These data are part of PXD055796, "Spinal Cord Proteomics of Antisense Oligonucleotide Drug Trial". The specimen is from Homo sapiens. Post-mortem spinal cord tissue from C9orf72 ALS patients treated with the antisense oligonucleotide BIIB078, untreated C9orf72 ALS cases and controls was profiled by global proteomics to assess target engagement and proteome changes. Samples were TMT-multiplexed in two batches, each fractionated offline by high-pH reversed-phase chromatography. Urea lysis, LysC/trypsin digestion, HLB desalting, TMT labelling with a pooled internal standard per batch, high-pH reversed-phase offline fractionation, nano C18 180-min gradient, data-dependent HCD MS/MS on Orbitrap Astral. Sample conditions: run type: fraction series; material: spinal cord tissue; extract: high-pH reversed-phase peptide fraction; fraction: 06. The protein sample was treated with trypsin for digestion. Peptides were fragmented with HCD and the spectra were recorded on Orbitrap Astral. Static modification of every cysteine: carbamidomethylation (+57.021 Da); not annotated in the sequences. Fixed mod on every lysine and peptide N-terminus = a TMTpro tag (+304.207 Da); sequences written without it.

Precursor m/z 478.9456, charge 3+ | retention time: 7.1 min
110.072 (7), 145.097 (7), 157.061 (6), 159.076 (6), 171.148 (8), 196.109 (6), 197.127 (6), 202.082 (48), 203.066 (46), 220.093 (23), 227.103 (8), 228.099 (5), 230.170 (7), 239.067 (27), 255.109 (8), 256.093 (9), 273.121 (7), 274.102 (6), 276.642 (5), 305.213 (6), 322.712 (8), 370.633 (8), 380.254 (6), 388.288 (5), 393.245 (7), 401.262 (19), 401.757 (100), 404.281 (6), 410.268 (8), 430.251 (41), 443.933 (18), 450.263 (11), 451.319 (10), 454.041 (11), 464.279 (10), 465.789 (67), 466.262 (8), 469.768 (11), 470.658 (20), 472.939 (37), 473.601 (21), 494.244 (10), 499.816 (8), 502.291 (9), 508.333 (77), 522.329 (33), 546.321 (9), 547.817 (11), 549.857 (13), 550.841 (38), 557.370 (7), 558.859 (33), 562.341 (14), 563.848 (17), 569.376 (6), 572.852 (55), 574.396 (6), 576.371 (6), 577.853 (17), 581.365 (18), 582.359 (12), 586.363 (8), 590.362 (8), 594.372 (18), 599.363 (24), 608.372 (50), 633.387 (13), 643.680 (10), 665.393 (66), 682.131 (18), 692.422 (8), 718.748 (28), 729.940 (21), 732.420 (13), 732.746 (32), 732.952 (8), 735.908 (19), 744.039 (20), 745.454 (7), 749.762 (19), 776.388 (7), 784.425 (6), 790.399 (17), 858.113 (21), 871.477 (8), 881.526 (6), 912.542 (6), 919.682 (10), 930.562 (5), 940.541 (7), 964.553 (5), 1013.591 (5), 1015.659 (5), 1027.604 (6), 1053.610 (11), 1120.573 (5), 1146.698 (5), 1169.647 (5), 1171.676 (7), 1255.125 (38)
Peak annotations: b4++ = 401.757; b5++ = 465.789; b9++ = 665.393; b7++ = 572.852; b8++ = 608.372; y2-H2O = 202.082; y2-NH3 = 203.066; precursor-H2O+++ = 472.939; b6++ = 522.329; b8-H2O++ = 599.363; y2 = 220.093; b7-H2O++ = 563.848; b2-NH3 = 557.370; y3-H2O = 273.121; b4-NH3++ = 393.245; b2 = 574.396; tag ion = 305.213; y3-NH3 = 274.102; b5 = 930.562
Shortlist:
1. LRLDQLTANS [confident]
Modified residues: only the fixed ones
Chemical formula: C55[13C]7H108N16[15N]2O20
Error: -0.9 ppm
Protein match: Glial fibrillary acidic protein (GFAP, P14136)
Species: Homo sapiens
Measured neutral mass: 1433.815 Da
Cleavage: one end was not made by the enzyme
Residues whose order the peaks leave open: L1-R2, L3-D4